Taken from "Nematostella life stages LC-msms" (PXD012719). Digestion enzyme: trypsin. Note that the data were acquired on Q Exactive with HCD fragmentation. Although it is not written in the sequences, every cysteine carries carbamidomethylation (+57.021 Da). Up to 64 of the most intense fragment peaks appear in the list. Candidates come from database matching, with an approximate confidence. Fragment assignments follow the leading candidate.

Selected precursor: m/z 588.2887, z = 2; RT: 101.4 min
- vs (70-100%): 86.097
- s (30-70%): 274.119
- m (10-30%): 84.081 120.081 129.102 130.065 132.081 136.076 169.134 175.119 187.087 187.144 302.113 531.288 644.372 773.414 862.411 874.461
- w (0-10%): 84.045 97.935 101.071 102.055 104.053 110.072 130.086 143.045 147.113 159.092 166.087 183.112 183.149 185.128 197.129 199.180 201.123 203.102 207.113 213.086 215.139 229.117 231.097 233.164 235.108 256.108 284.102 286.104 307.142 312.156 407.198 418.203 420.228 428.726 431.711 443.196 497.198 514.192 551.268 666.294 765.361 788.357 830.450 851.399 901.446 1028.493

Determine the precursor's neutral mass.
Take the m/z, subtract 1.00728, multiply what remains by 2, and you get 1174.563 Da.

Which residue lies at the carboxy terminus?
R = arginine.

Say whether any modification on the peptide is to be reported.
Modifications to report: none.

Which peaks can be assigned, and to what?
y(1) 175.119; y(3) 418.203; y(4) 531.288; y(5) 644.372; y(6) 773.414; y(7) 874.461; b(2) 302.113; y(7)-H2O²⁺ 428.726; b(2)-H2O 284.102; b(4)-H2O 514.192; a(2) 274.119; TE-CO internal 203.102; TE-H2O internal 213.086; TE internal 231.097; imm. E-H2O 84.045; imm. L/I 86.097; imm. E 102.055; imm. W 159.092

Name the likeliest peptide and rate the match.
{"DWTEIINER": "99%"}